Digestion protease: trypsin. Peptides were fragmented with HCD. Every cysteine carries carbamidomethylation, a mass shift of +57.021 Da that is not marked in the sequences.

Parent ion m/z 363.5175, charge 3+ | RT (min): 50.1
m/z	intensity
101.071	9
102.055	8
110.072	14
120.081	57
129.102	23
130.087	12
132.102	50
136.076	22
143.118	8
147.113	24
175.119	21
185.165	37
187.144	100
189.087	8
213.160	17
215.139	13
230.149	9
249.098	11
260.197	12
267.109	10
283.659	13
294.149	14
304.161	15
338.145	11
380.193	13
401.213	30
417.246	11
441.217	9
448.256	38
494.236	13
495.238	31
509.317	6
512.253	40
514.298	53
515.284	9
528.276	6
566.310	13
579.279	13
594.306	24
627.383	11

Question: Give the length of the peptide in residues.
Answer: Residues: 8.

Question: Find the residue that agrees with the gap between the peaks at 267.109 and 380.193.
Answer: The gap amounts to 113.084; the matching residue is leucine or isoleucine (L/I) at residue mass 113.084.

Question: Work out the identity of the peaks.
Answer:
175.119: y1+ +R
304.161: y2+ +E
417.246: y3+ +L
267.109: b2+ +EH
380.193: b3+ +L
528.276: y4-H2O+
249.098: b2-H2O+
102.055: a1+
110.072: H immonium
136.076: Y immonium

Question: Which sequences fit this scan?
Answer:
1. EHLYELER, probability 0.95

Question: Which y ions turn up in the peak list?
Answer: y1, y2 and y3.

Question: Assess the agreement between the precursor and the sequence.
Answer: The theoretical m/z is 363.5172, which gives an error of +0.8 ppm.